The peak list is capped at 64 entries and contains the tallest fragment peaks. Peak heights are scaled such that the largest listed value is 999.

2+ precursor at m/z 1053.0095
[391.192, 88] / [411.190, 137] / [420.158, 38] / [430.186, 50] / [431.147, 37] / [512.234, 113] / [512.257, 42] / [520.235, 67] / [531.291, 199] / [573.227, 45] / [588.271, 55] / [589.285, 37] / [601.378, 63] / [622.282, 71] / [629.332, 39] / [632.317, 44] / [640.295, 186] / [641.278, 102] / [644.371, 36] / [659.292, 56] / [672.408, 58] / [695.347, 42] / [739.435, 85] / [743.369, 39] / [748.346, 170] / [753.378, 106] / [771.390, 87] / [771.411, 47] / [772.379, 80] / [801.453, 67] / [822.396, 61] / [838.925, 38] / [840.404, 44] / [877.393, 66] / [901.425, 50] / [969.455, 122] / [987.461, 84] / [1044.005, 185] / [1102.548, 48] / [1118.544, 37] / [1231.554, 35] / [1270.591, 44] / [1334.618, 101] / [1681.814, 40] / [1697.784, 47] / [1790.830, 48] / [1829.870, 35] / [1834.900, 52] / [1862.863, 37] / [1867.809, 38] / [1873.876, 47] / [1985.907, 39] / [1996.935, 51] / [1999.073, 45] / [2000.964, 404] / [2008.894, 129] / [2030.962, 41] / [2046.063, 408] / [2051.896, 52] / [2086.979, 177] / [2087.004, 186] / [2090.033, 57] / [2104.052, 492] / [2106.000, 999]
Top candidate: ELE(cam)TQISELQEDLESER, outside chance, 25%; (cam)-ELETQISELQEDLESER, outside chance, 5%; E(cam)LETQISELQEDLESER, outside chance, 5%; anything else, favoured, 65%
Measured neutral mass: 2104.004 Da
Peak assignments under the best match:
- y3 +SER, 391.192
- y4 +E, 520.235
- y6 +DL, 748.346
- y7 +E, 877.393
- y9 +LQ, 1118.544
- y11 +SE, 1334.618
- y15, 1862.863
- b6, 771.390
- b8 +SE, 987.461
- y11-NH3^2, 659.292
- b3-H2O, 411.190
- b4-H2O, 512.234
- b5-H2O, 640.295
- b5-NH3, 641.278
- b6-H2O, 753.378
- b7-H2O, 840.404
- b8-H2O, 969.455
- b14-NH3, 1697.784
- prec-H2O^2, 1044.005

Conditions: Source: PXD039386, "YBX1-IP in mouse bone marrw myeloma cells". Organism(s): Mus musculus. Sample conditions: material: bone marrow myeloma cells; treatment: immunoprecipitation with anti-YBX1 antibody; extract: YBX1 immunoprecipitate, in-gel trypsin digest. Protease for the digest: trypsin. Spectra from Q Exactive HF, fragmentation method CID.